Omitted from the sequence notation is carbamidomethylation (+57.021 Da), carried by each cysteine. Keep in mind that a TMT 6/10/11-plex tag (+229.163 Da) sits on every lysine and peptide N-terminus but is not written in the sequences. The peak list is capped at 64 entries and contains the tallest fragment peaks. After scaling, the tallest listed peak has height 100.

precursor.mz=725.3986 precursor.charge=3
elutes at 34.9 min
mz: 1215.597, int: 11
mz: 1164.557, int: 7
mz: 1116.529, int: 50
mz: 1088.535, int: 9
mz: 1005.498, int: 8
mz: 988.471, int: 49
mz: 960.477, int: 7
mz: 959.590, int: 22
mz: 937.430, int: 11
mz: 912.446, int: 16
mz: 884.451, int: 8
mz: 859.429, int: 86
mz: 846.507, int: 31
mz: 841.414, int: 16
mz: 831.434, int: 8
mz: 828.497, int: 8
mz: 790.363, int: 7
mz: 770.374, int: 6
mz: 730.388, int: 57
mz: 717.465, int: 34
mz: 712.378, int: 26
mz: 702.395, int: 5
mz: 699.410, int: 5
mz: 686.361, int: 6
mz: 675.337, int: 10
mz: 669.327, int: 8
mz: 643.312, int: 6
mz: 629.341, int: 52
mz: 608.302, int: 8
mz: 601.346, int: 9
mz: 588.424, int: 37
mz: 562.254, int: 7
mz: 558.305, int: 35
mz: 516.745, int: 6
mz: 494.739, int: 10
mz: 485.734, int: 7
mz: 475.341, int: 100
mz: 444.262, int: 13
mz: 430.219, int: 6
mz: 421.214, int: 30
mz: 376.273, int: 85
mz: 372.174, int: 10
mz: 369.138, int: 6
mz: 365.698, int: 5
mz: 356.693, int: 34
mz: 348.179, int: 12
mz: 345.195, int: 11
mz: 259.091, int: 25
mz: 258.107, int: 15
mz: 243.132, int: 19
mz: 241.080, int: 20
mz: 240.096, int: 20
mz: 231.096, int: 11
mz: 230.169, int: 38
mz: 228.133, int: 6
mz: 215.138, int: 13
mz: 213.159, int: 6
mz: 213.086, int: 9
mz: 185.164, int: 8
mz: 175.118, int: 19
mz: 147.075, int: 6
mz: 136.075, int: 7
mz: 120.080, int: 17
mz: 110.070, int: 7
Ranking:
#1 DVNATEEQVLEEIVK	0.99
Chemical formula: C89[13C]8H162N20[15N]2O33 | Precursor error: -6.6 ppm | Bonds covered: 14 of 14 | Precursor neutral mass: 2173.174 Da | Residues the ladder does not order: none
What each peak is: {"185.164": "int. VL-CO", "213.086": "int. TE-H2O", "213.159": "int. VL", "215.138": "int. LE-CO", "228.133": "int. QV", "230.169": "whole tag", "231.096": "int. TE", "240.096": "int. EQ-H2O", "241.080": "int. EE-H2O", "243.132": "int. LE", "258.107": "int. EQ", "259.091": "int. EE", "345.195": "b1", "372.174": "int. LEE", "376.273": "y1", "444.262": "b2", "475.341": "y2", "558.305": "b3", "588.424": "y3", "601.346": "a4", "629.341": "b4", "702.395": "a5", "712.378": "b5-H2O", "717.465": "y4", "730.388": "b5", "828.497": "y5-H2O", "831.434": "a6", "841.414": "b6-H2O", "846.507": "y5", "859.429": "b6", "959.590": "y6", "960.477": "a7", "988.471": "b7", "1088.535": "a8", "1116.529": "b8", "1215.597": "b9"}

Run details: The digesting enzyme was trypsin. Fragmentation technique: HCD.